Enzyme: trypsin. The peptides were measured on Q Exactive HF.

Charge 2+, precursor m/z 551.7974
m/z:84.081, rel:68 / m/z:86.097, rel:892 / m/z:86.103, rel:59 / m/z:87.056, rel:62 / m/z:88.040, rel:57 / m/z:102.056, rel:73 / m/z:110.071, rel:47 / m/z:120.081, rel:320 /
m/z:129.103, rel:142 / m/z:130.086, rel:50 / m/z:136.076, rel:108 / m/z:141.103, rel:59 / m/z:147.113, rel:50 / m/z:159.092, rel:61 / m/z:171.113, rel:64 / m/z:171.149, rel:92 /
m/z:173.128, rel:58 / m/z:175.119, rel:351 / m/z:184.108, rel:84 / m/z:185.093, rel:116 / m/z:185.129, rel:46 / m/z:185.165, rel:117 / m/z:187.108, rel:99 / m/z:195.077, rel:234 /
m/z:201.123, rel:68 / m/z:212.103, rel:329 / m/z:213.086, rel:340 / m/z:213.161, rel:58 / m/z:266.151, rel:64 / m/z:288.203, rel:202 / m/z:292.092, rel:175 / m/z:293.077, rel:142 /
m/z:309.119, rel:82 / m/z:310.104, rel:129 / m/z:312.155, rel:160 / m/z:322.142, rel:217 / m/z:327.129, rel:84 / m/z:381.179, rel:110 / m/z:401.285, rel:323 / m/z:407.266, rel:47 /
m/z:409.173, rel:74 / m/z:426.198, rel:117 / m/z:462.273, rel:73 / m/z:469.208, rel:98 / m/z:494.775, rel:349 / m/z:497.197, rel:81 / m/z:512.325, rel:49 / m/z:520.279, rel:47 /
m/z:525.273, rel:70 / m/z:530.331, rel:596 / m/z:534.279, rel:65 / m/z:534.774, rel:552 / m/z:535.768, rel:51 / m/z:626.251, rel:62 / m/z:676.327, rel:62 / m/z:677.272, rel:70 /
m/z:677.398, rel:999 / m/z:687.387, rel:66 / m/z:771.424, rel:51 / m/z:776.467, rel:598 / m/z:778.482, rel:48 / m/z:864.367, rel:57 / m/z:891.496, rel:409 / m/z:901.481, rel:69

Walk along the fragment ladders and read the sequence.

Charge 2+ and m/z 551.7974 put the neutral mass of the precursor at 1101.580 Da.

y-ion ladder, read starting at the C-terminus, from H2O plus a proton (19.018):
y1 175.119: +156.101 = R
y2 288.203: +113.084 = L/I
y3 401.285: +113.082 = L/I
y4 530.331: +129.046 = E
y5 677.398: +147.067 = F
y6 776.467: +99.069 = V
y7 891.496: +115.029 = D
Beyond the last y ion, up to the whole peptide (MH+): 211.09 = a mass that would fit N + P

b series, N-terminal end first, starting from the mass of a proton (1.007):
b2 212.103: +211.096 = a mass that would fit N + P
b3 327.129: +115.026 = D
b4 426.198: +99.069 = V

The steps fix (211.096 Da)DVFELLR, where a mass stands for residues that they leave open. L stands for leucine or isoleucine, which have the same mass.

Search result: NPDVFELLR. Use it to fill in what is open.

NP weighs 211.096, for the gap of 211.096.
Its calculated mass is 1101.582 Da, and the precursor gives 1101.580.

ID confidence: almost certain, 99%
Annotation: imm. L/I 86.097, a1+ 87.056, imm. D 88.040, imm. E 102.056, imm. F 120.081, y1+ 175.119, a2+ 184.108, PD-CO internal 185.093, b2-NH3+ 195.077, b2+ 212.103, PD internal 213.086, y2+ 288.203, b3-H2O+ 309.119, b3-NH3+ 310.104, PDV internal 312.155, b3+ 327.129, y3+ 401.285, b4-NH3+ 409.173, b4+ 426.198, y8++ 494.775, y4+ 530.331, y5+ 677.398, y6+ 776.467, y7+ 891.496